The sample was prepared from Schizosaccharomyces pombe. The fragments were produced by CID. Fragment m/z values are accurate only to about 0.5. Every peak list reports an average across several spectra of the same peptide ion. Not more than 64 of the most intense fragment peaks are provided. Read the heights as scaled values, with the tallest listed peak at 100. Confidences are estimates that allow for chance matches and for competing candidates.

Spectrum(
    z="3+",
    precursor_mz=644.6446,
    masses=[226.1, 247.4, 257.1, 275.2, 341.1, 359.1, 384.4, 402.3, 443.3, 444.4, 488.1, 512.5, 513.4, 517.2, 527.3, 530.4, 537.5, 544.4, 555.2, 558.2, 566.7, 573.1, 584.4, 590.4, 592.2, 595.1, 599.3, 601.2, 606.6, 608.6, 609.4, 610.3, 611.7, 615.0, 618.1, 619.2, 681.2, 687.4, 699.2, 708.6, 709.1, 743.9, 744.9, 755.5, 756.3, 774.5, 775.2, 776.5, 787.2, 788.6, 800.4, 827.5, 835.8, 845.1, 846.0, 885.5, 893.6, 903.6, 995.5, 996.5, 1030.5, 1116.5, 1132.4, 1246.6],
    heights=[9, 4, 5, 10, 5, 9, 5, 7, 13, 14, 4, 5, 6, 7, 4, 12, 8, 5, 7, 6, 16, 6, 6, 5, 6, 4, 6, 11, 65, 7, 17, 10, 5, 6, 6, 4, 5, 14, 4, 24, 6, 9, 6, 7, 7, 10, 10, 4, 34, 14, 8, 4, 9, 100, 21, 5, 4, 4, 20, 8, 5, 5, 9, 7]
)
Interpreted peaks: {"b(2)-H2O": 226.1, "b(3)-H2O": 341.1, "b(3)": 359.1, "y(4)": 402.3, "y(5)-NH3": 513.4, "b(5)": 517.2, "y(5)": 530.4, "y(10)²⁺": 566.7, "y(17)³⁺": 606.6, "b(7)": 687.4, "y(13)²⁺": 708.6, "y(14)²⁺": 743.9, "y(7)": 774.5, "y(15)²⁺": 787.2, "b(8)": 800.4, "y(16)²⁺": 845.1, "y(8)-H2O": 885.5, "b(17)²⁺": 893.6, "y(8)": 903.6, "y(10)": 1132.4}
Best hit: DKDSAGLINDEEDKSPAK
Match confidence: 99%
Alternative assignments: none in contention
Mods: none
Chemical formula: C79H130N22O34
Explained intensity: 52%
Cleavages seen: 12 of 17
Taxon: Schizosaccharomyces pombe